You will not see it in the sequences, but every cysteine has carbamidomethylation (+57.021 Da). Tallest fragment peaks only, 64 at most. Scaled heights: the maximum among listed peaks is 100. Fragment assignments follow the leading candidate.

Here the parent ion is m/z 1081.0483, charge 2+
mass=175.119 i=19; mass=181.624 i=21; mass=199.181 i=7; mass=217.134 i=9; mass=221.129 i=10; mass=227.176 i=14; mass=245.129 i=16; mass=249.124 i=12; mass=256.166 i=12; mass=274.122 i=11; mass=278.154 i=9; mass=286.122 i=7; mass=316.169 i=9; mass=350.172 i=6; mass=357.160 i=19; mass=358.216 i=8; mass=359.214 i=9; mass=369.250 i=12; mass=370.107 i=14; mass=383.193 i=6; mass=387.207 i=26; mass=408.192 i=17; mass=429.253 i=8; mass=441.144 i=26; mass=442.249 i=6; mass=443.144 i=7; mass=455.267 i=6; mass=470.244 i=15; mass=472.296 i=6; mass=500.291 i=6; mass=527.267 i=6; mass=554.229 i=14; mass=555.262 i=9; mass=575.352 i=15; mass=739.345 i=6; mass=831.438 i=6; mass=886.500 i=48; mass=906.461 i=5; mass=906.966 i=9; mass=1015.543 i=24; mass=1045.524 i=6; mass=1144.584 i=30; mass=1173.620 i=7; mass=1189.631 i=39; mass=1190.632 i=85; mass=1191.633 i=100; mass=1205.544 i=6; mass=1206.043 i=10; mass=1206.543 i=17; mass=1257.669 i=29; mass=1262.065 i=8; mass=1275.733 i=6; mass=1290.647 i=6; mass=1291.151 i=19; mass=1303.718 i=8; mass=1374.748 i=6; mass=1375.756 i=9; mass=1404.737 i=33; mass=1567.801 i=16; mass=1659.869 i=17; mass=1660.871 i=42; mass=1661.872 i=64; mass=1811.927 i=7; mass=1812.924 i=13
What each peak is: y8 at 886.500, y12 at 1404.737, y10 at 1144.584, y11 at 1257.669, y9 at 1015.543, y1 at 175.119, internal PFY at 408.192, y13 at 1567.801, y5 at 575.352, y15 M+1 at 1812.924, b2 at 249.124, a2 at 221.129, y15++ M+1 at 906.966, internal PFYF at 555.262, y15 at 1811.927, b6-H2O at 739.345, b3 at 350.172, y15++ at 906.461
Possible identities:
  TFTPFYFLEEPVDTLSVR (99%)
Calculated mass: 2160.0779 Da; Bond coverage: 10 of 17; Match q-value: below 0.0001
Looks chimeric with: ILMAAPGMAIPPFIMNTLEK, charge 2, m/z 1079.58; its peaks: b2 at 227.176, b3 at 358.216, b4 at 429.253, b5 at 500.291, y10 at 1189.631

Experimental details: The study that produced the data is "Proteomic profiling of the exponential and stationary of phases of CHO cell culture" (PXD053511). Species of origin: Cricetulus griseus. Digestion of the proteins employed trypsin. Acquired on Orbitrap Eclipse with HCD.